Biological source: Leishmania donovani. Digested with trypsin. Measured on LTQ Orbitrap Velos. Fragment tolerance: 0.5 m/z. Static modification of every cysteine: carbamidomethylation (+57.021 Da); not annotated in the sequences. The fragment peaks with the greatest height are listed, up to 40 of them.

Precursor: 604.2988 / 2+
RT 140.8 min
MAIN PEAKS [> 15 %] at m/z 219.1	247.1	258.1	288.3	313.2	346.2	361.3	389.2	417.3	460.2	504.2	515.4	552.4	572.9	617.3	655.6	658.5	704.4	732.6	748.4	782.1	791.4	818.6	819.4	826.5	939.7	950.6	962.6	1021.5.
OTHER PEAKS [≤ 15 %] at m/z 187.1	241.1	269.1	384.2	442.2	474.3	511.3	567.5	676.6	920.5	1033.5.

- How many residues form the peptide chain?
  11 residues in total.

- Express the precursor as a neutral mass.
  From (m/z − 1.00728) × 2 we get 1206.583 Da.

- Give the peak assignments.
  288.3	y2 +LR
417.3	y3 +E
504.2	y4 +S
617.3	y5 +L
748.4	y6 +M
819.4	y7 +A
950.6	y8 +M
1021.5	y9 +A
511.3	y9++
187.1	b2 +GE
258.1	b3 +A
389.2	b4 +M
460.2	b5 +A
704.4	b7 +ML
791.4	b8 +S
920.5	b9 +E
1033.5	b10 +L
241.1	b3-NH3
442.2	b5-H2O
361.3	a4

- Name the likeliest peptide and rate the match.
  GEAMAMLSELR
Posterior probability: 99%

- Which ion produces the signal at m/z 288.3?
  m/z 288.3 = y2; the last 2 residues (LR), charge 1+.

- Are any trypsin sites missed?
  None present.

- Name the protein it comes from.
  carboxypeptidase Taq (CGC21_37320, A0A3Q8IU74), residues 41 to 51 (not unique: other genes encoding it, 1).

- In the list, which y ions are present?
  y2, y3, y4, y5, y6, y7, y8 and y9.